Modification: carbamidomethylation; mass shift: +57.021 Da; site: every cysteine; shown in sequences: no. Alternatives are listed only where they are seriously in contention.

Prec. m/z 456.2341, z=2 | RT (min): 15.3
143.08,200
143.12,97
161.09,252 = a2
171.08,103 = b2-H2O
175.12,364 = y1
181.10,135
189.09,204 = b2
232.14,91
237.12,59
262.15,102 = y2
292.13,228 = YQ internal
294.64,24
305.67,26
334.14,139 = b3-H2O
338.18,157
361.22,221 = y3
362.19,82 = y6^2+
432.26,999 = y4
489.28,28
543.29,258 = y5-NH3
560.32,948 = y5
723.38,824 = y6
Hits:
- STYQAVSR 0.99
Mods: none | Theoretical neutral mass: 910.4508 Da | Error: +3.1 ppm | Bond coverage: 6 of 7 | Observed mass: 910.454 Da | Stretches of unproven order: S1-T2

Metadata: The digestion used trypsin. The spectra were recorded on Q Exactive.